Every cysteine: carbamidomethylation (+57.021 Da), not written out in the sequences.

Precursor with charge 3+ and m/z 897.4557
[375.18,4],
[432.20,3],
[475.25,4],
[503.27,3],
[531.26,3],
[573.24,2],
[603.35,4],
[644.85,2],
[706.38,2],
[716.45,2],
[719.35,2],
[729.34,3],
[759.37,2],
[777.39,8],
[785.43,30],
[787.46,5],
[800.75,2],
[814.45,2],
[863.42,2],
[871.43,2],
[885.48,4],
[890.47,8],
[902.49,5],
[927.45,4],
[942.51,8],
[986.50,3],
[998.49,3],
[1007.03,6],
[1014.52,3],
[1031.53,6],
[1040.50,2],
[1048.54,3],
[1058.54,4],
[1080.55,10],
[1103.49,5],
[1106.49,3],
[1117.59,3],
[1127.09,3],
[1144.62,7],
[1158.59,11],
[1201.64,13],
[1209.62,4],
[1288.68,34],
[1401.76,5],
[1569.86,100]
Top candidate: NLM[+15.9949]GVM[+15.9949]EGGSIPALSGLEDALKAEQK [confident, 99%]
Modified residues: oxidation on M3 and oxidation on M6; Calculated monoisotopic mass: 2689.3303 Da; Precursor neutral mass: 2689.345 Da; Residues whose order the peaks leave open: N1-M3, S10-I11, P12-A13, A20-L21, A23-K26
Peak identities:
* 1569.86 = y15
* 1288.68 = y12
* 785.43 = y15++
* 1201.64 = y11
* 1158.59 = y23++
* 1080.55 = y21++
* 942.51 = y19++
* 1144.62 = y10
* 1007.03 = y20++
* 1031.53 = y9
* 1401.76 = y13
* 787.46 = y7
* 902.49 = y8
* 1103.49 = b11-H2O
* 603.35 = y5
* 885.48 = y17++
* 475.25 = y4
* 1014.52 = y9-NH3
* 432.20 = b4
* 531.26 = b5
* 1048.54 = y21-CH4SO++
* 644.85 = y12++

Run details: Sample: Arabidopsis thaliana. Sample conditions: strain: Col-0; time: 2.5 weeks growth; medium: soil, 16 hour photoperiod. Enzyme: trypsin. Instrument for these spectra: Q Exactive.